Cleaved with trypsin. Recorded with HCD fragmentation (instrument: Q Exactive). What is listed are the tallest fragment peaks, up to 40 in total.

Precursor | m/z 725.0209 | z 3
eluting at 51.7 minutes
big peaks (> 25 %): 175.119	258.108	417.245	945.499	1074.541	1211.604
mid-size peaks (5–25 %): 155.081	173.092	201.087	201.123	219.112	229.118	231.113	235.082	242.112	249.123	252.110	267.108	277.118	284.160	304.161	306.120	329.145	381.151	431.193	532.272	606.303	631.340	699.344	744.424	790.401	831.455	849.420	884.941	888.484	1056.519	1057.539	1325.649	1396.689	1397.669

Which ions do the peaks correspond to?
* 175.119 = y1
* 304.161 = y2
* 417.245 = y3
* 532.272 = y4
* 631.340 = y5
* 744.424 = y6
* 831.455 = y7
* 888.484 = y8
* 945.499 = y9
* 1074.541 = y10
* 1211.604 = y11
* 606.303 = y11^2
* 1325.649 = y12
* 1396.689 = y13
* 849.420 = y16^2
* 884.941 = y17^2
* 258.108 = b3
* 155.081 = int. AT-H2O
* 173.092 = int. AT
* 201.087 = int. AE
* 201.123 = int. SL
* 219.112 = int. FA
* 229.118 = int. DL
* 249.123 = int. EF-CO
* 252.110 = int. NH
* 267.108 = int. HE
* 277.118 = int. EF
* 381.151 = int. NHE

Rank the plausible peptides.
GAEFATSLANHEGGSLVDLER [99%]

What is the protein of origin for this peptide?
Clathrin heavy chain (MMYC01_202947, A0A175WAT4), residues 532 to 552.

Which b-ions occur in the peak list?
b3.

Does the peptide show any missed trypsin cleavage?
Count: 0.

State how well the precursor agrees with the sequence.
Since the calculated m/z is 725.0222, the error works out to -1.8 ppm.